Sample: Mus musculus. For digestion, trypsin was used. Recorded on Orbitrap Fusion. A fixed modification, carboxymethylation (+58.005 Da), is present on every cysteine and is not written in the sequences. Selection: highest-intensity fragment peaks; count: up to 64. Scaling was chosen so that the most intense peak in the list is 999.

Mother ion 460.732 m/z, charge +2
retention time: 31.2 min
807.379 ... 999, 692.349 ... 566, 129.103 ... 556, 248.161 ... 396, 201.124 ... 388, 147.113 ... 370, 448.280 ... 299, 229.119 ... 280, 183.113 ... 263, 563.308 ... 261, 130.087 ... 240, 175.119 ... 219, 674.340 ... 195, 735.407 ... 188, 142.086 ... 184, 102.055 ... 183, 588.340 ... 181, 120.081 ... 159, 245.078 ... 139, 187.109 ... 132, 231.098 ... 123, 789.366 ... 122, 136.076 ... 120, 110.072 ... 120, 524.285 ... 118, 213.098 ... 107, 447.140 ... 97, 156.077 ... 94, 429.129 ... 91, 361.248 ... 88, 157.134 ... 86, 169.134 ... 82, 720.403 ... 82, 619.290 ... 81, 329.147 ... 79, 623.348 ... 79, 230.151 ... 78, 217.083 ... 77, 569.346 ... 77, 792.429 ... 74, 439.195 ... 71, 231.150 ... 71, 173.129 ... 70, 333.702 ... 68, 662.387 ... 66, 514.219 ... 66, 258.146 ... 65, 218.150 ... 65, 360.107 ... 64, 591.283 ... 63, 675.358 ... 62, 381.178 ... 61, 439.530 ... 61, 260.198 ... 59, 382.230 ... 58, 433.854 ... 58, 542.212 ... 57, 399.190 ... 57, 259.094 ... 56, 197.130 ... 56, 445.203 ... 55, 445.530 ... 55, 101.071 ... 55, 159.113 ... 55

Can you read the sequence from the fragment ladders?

Precursor record: m/z 460.732 | charge 2+ | neutral mass 919.449 Da.

y series (read from the C-terminus; start 19.018, water plus a proton):
y1 147.113: +128.095 = K
y2 248.161: +101.048 = T
y3 361.248: +113.087 = L/I
y4 448.280: +87.032 = S
y5 563.308: +115.028 = D
y6 692.349: +129.041 = E
y7 807.379: +115.030 = D
What is left from the last y ion to MH+: 113.08 = L/I

Peptide match LDEDSLTK; calc. mass 919.450 Da. The masses do not tell L from I, so that choice is not read from the ladders.

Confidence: confident, 99%
Peak labels: {"147.113": "y1", "248.161": "y2", "361.248": "y3", "448.280": "y4", "563.308": "y5", "692.349": "y6", "807.379": "y7", "229.119": "b2", "129.103": "y1-H2O", "130.087": "y1-NH3", "230.151": "y2-H2O", "674.340": "y6-H2O", "789.366": "y7-H2O", "542.212": "b5-H2O", "201.124": "a2", "217.083": "int DE-CO", "245.078": "int DE", "360.107": "int DED", "447.140": "int DEDS", "102.055": "Imm-E"}